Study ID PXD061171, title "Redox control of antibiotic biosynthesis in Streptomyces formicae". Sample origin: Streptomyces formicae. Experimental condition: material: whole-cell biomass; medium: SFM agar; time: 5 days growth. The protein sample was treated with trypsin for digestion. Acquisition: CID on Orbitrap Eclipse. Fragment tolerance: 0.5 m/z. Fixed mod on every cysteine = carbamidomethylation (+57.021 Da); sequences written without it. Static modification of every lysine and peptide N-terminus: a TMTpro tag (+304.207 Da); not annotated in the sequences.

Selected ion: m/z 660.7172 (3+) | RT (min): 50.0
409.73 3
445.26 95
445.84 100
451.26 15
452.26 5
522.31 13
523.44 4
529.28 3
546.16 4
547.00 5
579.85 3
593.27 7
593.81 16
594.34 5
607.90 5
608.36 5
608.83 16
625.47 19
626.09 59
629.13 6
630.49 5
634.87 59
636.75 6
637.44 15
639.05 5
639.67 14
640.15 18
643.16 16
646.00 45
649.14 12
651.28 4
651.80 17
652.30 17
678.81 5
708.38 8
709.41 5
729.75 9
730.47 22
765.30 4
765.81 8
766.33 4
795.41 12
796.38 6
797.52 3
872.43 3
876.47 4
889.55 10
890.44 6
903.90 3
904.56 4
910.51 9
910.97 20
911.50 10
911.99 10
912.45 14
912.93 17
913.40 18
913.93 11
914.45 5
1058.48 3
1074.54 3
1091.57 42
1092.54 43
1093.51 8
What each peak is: 451.26: y(1), 522.31: y(2), 651.28: y(3), 708.38: y(4), 795.41: y(5), 1091.57: y(8), 889.55: b(5), 445.26: b(5)++, 529.28: b(7)++, 593.81: b(8)++, 636.75: b(9)++, 729.75: b(11)++, 765.81: b(12)++, 1074.54: y(8)-NH3, 872.43: b(5)-NH3, 452.26: y(1) iso1, 523.44: y(2) iso1, 796.38: y(5) iso1, 890.44: b(5) iso1
Shortlist:
* RVLTDPAQSGEAK - high, 99%
Modifications: only the fixed ones
Formula: C73[13C]14H148N20[15N]4O27
Calculated monoisotopic mass: 1979.1297 Da
Share of listed intensity explained: 28%
Bond coverage: 7 of 12
Source protein: ATP synthase subunit delta (atpH, A0A291QG59)
Location: 51-63